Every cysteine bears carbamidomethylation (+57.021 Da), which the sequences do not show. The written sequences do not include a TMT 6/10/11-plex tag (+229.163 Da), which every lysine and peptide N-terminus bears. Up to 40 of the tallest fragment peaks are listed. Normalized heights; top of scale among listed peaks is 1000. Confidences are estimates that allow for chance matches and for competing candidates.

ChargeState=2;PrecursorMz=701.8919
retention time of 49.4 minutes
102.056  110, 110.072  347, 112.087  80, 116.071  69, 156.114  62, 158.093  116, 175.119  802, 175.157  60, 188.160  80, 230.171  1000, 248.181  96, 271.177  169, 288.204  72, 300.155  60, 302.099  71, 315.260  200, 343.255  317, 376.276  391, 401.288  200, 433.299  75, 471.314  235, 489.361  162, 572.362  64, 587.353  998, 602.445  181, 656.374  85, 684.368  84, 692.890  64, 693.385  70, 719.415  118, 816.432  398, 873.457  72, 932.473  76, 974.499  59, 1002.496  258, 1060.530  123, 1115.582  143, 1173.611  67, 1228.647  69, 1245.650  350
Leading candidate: LQTEN[Deamidated]GELLR - 0.99
Calculated monoisotopic mass: 1401.7666 Da
Protein: Myosin heavy chain 6 (MYH6, A0A669BSH4)
Observed mass: 1401.769 Da
Marked peaks: 102.056 imm E | 112.087 imm R-NH3 | 158.093 y(1)-NH3 | 175.119 y(1) | 230.171 tag ion | 271.177 y(2)-NH3 | 288.204 y(2) | 300.155 int(GEL) | 302.099 int(EN[Deamidated]G) | 315.260 a(1) | 343.255 b(1) | 401.288 y(3) | 471.314 b(2) | 572.362 b(3) | 587.353 y(5) | 692.890 prec-H2O 2+ | 693.385 prec-NH3 2+ | 816.432 b(5) | 873.457 b(6) | 932.473 y(8) | 974.499 a(7) | 1002.496 b(7) | 1060.530 y(9) | 1115.582 b(8)

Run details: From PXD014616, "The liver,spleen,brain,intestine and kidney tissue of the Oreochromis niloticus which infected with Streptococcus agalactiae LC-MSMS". Source organism: Oreochromis niloticus niloticus. Sample conditions: fraction: 5. Protein digestion was performed with trypsin. Mass spectrometer: Q Exactive. Fragmentation method: HCD.